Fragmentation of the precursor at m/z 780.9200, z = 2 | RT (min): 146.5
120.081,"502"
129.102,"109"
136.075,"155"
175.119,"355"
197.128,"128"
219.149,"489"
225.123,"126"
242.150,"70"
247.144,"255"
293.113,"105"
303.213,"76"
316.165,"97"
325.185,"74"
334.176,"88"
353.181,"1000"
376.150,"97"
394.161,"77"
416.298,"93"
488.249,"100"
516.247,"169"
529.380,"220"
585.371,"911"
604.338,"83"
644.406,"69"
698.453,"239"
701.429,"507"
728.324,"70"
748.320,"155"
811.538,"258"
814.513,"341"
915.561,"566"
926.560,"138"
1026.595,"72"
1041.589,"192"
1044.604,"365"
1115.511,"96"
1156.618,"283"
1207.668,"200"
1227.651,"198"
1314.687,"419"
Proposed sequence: VFSADDDLLPLSIR (prob. 99%)
Mods: none | Chemical formula: C70H113N17O23 | Precursor error: +3.8 ppm | Share of listed intensity explained: 46% | Bonds covered: 9 of 13 | Protein match: Serine/threonine-protein kinase PSK2 (PSK2, Q08217) | Location: 470-483
Annotation: 120.081 (imm F); 175.119 (y1); 219.149 (a2); 247.144 (b2); 316.165 (b3-H2O); 334.176 (b3); 585.371 (y5); 698.453 (y6); 811.538 (y7); 926.560 (y8); 1041.589 (y9); 1156.618 (y10); 1227.651 (y11); 1314.687 (y12)

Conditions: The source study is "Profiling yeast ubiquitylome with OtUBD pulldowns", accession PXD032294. Sample: Saccharomyces cerevisiae. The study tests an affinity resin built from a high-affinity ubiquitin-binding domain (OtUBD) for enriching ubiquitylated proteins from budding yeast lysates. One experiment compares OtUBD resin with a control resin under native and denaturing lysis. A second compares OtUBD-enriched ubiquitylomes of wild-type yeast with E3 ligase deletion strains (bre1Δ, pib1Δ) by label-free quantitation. Experimental condition: material: whole cell lysate, affinity pulldown eluate; medium: YPD; time: mid-exponential phase. The proteins were cleaved with trypsin. Instrument: Q Exactive.